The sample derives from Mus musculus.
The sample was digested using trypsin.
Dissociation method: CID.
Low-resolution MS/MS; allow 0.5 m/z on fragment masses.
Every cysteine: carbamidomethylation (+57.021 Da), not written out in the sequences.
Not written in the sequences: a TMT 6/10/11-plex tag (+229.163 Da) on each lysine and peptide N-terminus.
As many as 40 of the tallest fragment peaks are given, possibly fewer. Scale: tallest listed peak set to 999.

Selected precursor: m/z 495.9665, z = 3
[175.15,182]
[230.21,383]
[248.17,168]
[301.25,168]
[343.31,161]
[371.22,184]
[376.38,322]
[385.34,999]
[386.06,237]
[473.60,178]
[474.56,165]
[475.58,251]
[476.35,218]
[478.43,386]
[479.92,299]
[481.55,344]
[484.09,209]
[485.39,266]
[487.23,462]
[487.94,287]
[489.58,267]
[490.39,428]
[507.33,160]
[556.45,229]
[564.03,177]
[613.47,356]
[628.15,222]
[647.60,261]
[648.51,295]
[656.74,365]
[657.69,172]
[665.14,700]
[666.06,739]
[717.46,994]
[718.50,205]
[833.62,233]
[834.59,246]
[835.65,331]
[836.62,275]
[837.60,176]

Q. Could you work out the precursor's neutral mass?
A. That works out to 1484.878 Da: (m/z − 1.00728) × 3.

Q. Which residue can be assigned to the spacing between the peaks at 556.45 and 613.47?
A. Gap 57.02: glycine (G), residue mass 57.02.

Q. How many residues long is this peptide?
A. Its length is 12 residues.

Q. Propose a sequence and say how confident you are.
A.
1) ALAAGRPLFQGR 0.99

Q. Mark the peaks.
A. 175.15: y1, 507.33: y4, 717.46: y6, 301.25: b1, 485.39: b3, 556.45: b4, 613.47: b5, 385.34: b6²⁺, 564.03: b9²⁺, 628.15: b10²⁺, 656.74: b11²⁺, 343.31: y3-NH3, 481.55: b8-H2O²⁺, 647.60: b11-H2O²⁺, 718.50: y6 13C